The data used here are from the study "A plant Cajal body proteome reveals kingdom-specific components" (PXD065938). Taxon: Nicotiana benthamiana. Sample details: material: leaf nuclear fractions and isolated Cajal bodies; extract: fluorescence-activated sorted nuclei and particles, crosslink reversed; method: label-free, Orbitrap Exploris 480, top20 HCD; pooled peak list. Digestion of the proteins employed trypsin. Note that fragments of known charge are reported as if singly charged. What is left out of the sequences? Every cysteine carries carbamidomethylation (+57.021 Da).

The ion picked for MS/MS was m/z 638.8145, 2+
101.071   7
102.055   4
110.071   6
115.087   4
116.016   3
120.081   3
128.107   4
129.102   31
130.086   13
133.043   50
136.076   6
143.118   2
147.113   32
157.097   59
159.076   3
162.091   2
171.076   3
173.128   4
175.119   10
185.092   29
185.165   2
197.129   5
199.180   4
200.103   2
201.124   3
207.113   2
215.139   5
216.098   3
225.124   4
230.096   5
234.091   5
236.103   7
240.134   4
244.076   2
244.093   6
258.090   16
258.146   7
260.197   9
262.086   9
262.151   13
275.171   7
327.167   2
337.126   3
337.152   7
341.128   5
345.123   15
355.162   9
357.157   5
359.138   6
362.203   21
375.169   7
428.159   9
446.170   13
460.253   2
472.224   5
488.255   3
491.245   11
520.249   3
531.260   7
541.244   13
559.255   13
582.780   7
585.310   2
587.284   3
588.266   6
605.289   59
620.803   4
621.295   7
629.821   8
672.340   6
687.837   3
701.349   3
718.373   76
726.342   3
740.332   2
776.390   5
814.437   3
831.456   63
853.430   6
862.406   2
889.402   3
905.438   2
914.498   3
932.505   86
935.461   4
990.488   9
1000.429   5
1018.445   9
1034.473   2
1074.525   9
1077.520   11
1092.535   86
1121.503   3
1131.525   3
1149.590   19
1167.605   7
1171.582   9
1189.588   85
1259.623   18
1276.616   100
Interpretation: SPCTLINESQK
Est. probability: 99%
Other candidates: none
Calculated monoisotopic mass: 1275.6129 Da
Explained intensity: 79%
Measured neutral mass: 1275.614 Da
Order taken from the database: none
Peak annotations:
101.071: imm(Q)
102.055: imm(E)
129.102: y1-18
130.086: y1-17
133.043: imm(C(cam))
147.113: y1
157.097: a2
185.092: b2
197.129: int(TL-18)
215.139: int(TL)
216.098: int(SQ)
230.096: int(PC-28)
234.091: int(CT-28)
244.076: int(CT-18)
244.093: int(NE)
258.090: int(PC)
258.146: y2-17
262.086: int(CT)
275.171: y2
341.128: int(PCT-18)
345.123: b3
357.157: int(CTL-18)
359.138: int(PCT)
362.203: y3
375.169: int(CTL)
428.159: b4-18
446.170: b4
472.224: int(PCTL)
488.255: int(CTLI)
491.245: y4
531.260: a5
541.244: b5-18
559.255: b5
585.310: int(PCTLI)
587.284: y5-18
588.266: y5-17
605.289: y5
672.340: b6
701.349: y6-17
718.373: y6
814.437: y7-17
831.456: y7
914.498: y8-18
932.505: y8
1074.525: y9-18
1092.535: y9
1171.582: y10-18
1189.588: y10
1276.616: prec